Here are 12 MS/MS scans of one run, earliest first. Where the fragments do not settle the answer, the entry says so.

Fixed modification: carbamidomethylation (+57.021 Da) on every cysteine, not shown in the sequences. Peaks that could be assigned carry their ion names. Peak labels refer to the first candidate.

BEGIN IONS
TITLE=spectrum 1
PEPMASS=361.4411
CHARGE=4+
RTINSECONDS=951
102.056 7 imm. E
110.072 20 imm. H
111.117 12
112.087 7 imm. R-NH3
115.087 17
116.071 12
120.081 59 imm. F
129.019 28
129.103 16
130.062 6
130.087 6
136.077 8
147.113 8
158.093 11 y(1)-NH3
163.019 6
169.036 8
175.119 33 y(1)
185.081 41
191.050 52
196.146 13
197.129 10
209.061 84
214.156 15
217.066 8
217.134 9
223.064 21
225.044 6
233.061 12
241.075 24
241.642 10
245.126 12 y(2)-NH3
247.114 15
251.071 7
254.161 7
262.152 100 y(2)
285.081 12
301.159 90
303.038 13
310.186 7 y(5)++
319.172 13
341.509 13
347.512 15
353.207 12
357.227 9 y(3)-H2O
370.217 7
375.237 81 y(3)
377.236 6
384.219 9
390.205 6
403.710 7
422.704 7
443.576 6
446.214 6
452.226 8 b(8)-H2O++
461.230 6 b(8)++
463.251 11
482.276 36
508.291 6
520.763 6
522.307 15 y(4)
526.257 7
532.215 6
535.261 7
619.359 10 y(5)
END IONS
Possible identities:
- DGEHKKEPFLSR	90%
Monoisotopic mass: 1441.7314 Da
Explained intensity: 34%
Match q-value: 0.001
Residues whose order the peaks leave open: D1-E7

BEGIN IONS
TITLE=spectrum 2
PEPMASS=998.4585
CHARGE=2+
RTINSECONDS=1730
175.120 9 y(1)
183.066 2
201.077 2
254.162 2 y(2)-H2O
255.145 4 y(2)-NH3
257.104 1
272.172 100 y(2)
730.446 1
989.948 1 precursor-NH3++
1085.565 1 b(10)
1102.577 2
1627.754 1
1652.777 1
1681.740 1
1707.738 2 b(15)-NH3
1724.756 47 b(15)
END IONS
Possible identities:
- VRCNNGGTIISCNYDPR	60%

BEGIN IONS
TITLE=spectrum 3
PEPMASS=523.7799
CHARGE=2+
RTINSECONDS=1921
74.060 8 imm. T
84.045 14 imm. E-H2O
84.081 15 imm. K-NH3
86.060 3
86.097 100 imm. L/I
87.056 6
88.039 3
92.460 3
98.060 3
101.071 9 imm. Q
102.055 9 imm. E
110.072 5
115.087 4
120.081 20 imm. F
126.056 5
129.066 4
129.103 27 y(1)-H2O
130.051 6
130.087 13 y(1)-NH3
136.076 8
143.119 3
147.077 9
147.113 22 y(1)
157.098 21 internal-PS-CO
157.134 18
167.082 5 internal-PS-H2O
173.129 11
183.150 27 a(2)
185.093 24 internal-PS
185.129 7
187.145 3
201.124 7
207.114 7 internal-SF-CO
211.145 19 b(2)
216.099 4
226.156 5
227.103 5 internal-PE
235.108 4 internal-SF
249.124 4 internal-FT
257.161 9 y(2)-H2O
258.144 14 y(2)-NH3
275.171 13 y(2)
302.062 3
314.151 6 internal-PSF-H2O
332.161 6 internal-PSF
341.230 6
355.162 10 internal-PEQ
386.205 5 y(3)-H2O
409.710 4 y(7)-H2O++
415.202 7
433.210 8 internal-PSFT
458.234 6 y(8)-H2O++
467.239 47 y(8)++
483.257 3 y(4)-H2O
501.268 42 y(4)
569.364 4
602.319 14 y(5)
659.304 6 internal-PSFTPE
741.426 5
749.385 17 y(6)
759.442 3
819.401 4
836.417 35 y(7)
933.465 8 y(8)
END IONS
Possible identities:
- LPSFTPEQK	99%
Monoisotopic mass: 1045.5444 Da
Explained intensity: 81%
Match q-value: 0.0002
Residues whose order the peaks leave open: P6-E7

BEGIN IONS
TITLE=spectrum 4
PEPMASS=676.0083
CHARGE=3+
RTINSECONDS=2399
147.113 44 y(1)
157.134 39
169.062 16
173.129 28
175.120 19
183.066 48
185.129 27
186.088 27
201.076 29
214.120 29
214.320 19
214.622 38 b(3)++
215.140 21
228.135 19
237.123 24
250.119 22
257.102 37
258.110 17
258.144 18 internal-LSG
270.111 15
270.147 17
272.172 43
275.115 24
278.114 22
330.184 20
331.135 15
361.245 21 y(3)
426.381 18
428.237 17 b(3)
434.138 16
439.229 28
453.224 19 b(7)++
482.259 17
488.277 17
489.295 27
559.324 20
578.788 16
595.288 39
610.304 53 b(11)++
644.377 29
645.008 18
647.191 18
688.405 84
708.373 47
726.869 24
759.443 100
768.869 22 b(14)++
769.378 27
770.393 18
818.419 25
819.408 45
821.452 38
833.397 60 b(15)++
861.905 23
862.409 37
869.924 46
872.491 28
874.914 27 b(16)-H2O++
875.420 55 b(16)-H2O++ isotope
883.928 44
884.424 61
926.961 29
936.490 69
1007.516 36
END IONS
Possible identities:
- RRDCGLFLSGGPYGETIK	90%
Monoisotopic mass: 2025.0102 Da
Explained intensity: 19%
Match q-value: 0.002
Protein: (thale cress) hypothetical protein (At4g07820, A0A654FMC7)
Residues whose order the peaks leave open: R1-D3, C4-F7, L8-G11, P12-G14, T16-I17

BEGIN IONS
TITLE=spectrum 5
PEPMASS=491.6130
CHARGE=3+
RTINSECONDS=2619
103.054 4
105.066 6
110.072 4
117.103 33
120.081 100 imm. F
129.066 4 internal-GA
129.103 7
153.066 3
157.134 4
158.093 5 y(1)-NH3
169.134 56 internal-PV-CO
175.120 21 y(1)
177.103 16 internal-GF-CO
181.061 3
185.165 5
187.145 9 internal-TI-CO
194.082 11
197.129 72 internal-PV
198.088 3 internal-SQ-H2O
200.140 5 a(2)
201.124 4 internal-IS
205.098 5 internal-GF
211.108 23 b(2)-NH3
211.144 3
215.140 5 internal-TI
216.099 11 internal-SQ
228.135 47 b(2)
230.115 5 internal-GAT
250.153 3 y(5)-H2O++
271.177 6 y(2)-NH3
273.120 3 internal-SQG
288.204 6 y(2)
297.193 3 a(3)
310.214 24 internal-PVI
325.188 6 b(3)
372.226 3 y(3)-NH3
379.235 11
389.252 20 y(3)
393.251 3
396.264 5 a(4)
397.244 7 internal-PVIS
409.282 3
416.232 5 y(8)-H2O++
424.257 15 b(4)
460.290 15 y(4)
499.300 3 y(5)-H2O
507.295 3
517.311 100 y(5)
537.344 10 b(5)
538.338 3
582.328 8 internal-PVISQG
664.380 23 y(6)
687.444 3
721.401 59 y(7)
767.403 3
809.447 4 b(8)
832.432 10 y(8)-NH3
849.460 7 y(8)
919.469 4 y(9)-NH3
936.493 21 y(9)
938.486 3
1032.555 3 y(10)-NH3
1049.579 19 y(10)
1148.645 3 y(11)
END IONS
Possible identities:
- VQPVISQGFGATIR	99%
Monoisotopic mass: 1471.8147 Da
Explained intensity: 87%
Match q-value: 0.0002
Residues whose order the peaks leave open: V1-Q2

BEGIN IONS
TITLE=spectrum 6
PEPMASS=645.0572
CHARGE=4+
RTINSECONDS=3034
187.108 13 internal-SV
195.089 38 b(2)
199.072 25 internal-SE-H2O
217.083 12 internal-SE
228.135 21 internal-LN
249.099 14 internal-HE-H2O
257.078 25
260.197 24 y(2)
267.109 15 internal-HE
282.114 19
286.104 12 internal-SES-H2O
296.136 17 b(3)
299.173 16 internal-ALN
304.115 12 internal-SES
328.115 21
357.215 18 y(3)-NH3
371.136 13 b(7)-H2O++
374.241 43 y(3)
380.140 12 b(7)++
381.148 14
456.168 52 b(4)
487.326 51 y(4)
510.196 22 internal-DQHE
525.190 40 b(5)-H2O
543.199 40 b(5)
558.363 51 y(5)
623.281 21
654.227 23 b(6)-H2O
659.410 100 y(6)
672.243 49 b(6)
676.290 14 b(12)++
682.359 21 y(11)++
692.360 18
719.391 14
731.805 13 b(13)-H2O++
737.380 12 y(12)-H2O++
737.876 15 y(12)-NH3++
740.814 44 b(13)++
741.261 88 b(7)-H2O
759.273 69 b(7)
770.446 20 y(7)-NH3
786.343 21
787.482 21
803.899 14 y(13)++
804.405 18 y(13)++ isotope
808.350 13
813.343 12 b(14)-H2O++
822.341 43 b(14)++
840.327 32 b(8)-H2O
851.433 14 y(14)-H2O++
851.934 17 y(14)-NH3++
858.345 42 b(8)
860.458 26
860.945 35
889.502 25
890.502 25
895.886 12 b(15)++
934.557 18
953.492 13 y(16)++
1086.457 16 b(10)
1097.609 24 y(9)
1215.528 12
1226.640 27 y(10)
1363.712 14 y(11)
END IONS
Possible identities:
- HGTCSESVIDQHEYFQTALNLK	99%
Monoisotopic mass: 2576.1966 Da
Explained intensity: 80%
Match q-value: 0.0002
Residues whose order the peaks leave open: H1-G2, L21-K22

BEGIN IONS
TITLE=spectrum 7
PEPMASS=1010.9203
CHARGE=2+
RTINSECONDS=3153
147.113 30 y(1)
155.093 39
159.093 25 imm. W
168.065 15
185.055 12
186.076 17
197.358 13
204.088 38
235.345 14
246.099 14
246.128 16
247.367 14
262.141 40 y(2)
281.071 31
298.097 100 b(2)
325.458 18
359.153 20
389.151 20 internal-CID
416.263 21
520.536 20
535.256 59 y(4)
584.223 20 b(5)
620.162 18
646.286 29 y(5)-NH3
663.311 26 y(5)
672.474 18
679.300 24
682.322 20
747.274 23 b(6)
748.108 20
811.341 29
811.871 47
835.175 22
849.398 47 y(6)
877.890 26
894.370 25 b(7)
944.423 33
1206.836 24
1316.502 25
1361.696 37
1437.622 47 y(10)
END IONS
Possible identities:
- HCTGQYFDYWQCIDK	99%
Monoisotopic mass: 2019.8244 Da
Explained intensity: 43%
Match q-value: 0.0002
Residues whose order the peaks leave open: H1-C2, T3-Q5, D8-Y9, C12-I13

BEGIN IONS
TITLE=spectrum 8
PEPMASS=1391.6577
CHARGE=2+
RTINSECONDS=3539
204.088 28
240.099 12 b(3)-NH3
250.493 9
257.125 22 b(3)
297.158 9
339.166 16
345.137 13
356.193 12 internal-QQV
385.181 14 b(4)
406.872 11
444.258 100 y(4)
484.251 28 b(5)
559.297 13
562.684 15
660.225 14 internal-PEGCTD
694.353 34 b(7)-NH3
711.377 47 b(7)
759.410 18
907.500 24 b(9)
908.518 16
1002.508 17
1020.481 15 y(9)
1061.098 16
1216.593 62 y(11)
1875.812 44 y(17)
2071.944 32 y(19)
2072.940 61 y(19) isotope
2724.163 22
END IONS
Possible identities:
- GAQQVNLPVPEGCTDPVAENFDPTAR	90%
Monoisotopic mass: 2781.3028 Da
Explained intensity: 72%
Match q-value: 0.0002
Protein: Ribulose bisphosphate carboxylase/oxygenase activase, chloroplastic (RCA, P10896)
Residues whose order the peaks leave open: G1-Q3, N6-L7, P8-V9, P10-D15, P16-V17, A18-D22, P23-R26

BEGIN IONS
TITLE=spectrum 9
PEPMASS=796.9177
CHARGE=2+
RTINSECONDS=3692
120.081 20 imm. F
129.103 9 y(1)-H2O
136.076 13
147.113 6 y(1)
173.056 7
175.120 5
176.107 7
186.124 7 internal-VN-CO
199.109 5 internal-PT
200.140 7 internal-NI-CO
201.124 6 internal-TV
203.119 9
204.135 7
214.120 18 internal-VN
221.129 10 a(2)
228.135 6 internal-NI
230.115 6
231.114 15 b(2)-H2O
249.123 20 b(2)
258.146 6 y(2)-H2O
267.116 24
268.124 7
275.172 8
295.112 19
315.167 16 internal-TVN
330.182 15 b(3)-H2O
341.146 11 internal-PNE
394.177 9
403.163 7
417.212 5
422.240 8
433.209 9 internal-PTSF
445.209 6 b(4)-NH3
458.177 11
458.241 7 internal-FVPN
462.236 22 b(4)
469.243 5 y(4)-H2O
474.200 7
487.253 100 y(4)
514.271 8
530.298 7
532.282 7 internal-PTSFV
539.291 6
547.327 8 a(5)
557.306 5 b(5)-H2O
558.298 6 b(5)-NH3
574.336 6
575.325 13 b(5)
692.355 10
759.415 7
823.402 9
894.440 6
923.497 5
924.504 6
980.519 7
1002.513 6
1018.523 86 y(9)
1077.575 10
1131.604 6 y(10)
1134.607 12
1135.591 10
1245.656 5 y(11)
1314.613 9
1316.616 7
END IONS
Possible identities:
- FTVNIPTSFVPNEK	90%
Monoisotopic mass: 1591.8246 Da
Explained intensity: 62%
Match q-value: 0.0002
Residues whose order the peaks leave open: F1-T2, P6-V10, P11-E13
Probably mixed in: M[+15.9949]FYGPGGPYALFAGK, charge 2, m/z 796.38; its peaks: y(2) 204.135, y(3) 275.172, b(2) 295.112, y(4) 422.240, b(3) 458.177, y(9) 923.497, y(10) 980.519, y(11) 1077.575

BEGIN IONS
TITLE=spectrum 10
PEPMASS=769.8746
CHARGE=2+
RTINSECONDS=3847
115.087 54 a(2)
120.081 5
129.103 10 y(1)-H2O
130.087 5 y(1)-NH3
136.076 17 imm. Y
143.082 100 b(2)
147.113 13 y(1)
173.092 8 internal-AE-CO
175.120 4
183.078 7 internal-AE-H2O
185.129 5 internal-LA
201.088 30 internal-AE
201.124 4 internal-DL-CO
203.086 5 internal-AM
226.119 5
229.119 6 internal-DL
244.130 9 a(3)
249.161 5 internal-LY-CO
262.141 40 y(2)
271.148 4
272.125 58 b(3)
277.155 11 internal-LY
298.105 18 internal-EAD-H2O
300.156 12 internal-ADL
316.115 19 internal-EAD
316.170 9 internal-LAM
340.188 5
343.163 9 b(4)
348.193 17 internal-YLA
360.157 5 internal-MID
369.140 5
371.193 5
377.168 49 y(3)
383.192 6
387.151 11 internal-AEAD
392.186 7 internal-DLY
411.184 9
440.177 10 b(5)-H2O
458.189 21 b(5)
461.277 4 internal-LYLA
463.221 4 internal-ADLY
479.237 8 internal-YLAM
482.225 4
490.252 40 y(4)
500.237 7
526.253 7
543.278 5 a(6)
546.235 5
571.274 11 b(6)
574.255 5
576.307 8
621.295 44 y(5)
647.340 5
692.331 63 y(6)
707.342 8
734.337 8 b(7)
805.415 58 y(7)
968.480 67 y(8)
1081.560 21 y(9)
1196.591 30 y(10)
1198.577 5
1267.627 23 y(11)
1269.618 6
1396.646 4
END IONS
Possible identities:
- AAEADLYLAMIDDK	99%
Monoisotopic mass: 1537.7334 Da
Explained intensity: 89%
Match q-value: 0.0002
Residues whose order the peaks leave open: none

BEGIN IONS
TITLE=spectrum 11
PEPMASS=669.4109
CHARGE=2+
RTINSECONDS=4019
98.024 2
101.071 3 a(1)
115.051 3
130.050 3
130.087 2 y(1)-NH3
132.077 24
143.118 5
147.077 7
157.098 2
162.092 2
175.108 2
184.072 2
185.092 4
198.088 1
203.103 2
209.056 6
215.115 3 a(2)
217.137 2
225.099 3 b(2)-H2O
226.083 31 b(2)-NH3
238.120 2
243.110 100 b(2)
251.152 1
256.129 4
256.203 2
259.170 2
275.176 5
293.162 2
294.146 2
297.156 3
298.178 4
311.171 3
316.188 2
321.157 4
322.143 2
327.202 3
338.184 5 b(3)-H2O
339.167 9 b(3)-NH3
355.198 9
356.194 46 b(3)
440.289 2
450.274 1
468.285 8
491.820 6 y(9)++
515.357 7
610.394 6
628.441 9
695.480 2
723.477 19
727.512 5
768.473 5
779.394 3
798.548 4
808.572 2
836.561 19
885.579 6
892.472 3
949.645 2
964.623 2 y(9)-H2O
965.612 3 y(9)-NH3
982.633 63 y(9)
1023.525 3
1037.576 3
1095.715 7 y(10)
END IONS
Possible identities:
- QNITINIALIPK	40%

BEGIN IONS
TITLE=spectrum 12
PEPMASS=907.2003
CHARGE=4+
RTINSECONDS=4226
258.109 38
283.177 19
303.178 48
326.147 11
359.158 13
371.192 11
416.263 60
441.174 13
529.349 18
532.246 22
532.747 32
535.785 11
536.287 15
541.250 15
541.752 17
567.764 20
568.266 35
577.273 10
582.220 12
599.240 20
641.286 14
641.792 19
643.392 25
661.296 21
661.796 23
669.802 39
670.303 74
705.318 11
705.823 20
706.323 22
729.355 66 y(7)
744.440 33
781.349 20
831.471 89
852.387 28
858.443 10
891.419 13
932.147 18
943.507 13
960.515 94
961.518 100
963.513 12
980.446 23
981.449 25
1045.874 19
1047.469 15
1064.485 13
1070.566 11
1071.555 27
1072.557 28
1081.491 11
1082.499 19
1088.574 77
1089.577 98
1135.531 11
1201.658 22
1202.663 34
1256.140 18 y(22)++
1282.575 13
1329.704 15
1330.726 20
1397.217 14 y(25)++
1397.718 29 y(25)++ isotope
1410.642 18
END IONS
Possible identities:
- SMVGTPLM[+15.9949]PGKPVDTYIFALYDENLKPGPSSER	40%
- SM[+15.9949]VGTPLMPGKPVDTYIFALYDENLKPGPSSER	20%
The doubt is over which residue is modified.

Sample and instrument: Experimental condition: organism: Arabidopsis thaliana; strain: Columbia; material: submerged culture medium; genotype: wild type; medium: B5 liquid medium with 1% sucrose; extract: Lys-C/trypsin digest. Digest: trypsin. Note that the data were acquired on Q Exactive with HCD fragmentation.